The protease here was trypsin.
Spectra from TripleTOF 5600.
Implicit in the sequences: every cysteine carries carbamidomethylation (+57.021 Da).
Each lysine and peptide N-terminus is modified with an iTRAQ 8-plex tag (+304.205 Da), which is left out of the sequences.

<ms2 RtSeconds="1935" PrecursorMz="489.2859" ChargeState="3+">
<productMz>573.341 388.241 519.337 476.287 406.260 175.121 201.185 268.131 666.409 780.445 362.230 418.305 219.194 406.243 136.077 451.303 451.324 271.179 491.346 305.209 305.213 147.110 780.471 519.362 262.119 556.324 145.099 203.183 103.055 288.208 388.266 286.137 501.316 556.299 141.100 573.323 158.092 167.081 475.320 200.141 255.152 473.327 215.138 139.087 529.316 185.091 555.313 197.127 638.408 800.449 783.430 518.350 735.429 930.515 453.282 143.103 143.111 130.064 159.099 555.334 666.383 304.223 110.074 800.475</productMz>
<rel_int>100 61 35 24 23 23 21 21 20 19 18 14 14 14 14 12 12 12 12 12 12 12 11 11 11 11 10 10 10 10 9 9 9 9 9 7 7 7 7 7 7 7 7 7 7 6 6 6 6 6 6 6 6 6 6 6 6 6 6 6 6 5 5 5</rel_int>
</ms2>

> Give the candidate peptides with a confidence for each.
TLFNLPSTIR, 0.99

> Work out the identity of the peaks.
ion	m/z
y1-NH3	158.092
y1	175.121
y2-NH3	271.179
y2	288.208
tag ion	305.213
b1	406.260
y4	476.287
a2	491.346
b2	519.337
y5-H2O	555.334
y5-NH3	556.299
y5	573.341
a3	638.408
b3	666.409
b4	780.445
y7-NH3	783.430
y7	800.475
y8-NH3	930.515

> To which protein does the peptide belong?
Exocyst complex component SEC5 (Ahy_B09g099205, A0A444XT48), residues 329 to 338; it is shared, with other genes numbering 1.

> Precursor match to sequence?
-16.9 ppm, based on a calculated m/z of 489.2942.

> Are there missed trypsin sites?
Count: 0.